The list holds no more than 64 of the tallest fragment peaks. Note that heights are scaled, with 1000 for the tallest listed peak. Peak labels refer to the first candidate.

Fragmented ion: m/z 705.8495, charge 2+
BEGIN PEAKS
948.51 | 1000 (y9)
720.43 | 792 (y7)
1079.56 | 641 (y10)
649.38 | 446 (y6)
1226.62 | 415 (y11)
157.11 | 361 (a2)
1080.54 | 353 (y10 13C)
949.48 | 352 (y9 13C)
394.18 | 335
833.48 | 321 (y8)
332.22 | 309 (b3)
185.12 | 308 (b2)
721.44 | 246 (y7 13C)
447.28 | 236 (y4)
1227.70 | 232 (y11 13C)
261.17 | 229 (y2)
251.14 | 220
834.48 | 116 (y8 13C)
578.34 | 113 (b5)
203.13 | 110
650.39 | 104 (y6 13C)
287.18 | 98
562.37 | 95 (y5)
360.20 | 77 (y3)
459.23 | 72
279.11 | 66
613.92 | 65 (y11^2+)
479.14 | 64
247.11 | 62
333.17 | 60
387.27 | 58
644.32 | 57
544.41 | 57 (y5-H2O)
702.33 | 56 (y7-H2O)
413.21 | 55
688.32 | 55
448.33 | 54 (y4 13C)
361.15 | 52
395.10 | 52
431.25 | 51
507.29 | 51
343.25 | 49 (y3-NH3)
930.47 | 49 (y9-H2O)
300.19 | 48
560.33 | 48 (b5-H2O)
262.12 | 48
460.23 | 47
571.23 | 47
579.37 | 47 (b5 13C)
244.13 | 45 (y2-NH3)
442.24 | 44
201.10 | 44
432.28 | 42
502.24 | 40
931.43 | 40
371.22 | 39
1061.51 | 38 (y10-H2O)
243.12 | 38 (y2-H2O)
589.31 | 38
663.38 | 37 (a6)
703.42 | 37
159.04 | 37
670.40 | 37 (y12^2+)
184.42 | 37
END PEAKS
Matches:
1. ALFMDIASDSVNK, 99%
Modifications: none; Monoisotopic mass: 1409.6861 Da; Error: -1.1 ppm; Share of listed intensity explained: 78%; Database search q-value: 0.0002; Measured neutral mass: 1409.684 Da; Order not shown by the fragments: N12-K13

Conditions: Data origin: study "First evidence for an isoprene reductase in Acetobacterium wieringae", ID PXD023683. Sample conditions: organism: enrichment culture (Acetobacterium wieringae and Comamonas sp.); material: cells; medium: H2/bicarbonate minimal medium; treatment: isoprene; time: 10 days. The digesting enzyme was trypsin. Fragmentation was carried out by HCD, with Orbitrap Fusion Lumos as the instrument. Low-resolution MS/MS; allow 0.5 m/z on fragment masses.